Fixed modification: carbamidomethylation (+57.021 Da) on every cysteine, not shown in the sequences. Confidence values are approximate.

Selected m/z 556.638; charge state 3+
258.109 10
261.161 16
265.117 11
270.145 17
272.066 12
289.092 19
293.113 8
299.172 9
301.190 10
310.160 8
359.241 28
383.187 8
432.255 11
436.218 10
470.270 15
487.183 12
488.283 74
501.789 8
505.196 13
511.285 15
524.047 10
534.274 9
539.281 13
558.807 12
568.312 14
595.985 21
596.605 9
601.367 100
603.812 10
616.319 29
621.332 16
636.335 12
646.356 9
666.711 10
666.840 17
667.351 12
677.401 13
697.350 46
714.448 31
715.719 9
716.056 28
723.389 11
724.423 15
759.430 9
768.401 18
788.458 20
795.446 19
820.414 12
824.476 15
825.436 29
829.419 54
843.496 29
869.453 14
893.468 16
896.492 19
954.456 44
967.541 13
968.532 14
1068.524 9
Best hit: KPADVGEQELLEALR [99%]
PTMs: none
Elemental formula: C72H122N20O25
Monoisotopic mass: 1666.8890 Da
Residues the ladder does not order: K1-V5, A13-R15
Peak annotations: 359.241 is y3 +ALR | 488.283 is y4 +E | 601.367 is y5 +L | 301.190 is y5^2+ | 714.448 is y6 +L | 843.496 is y7 +E | 511.285 is b5 | 568.312 is b6 +G | 697.350 is b7 +E | 954.456 is b9 +QE | 534.274 is b10^2+ +L | 470.270 is y4-H2O

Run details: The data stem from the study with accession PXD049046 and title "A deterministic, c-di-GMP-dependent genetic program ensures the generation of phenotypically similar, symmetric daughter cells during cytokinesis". Source species: Myxococcus xanthus. Recorded for this sample: material: cells; treatment: biotin 100 µM and cephalexin 35 µg/ml; time: 4 h; medium: 1% CTT liquid medium; extract: streptavidin enrichment of biotinylated proteins, on-bead tryptic digest. Digestion of the proteins employed trypsin. Acquisition details: instrument Orbitrap Exploris 480, fragmentation HCD.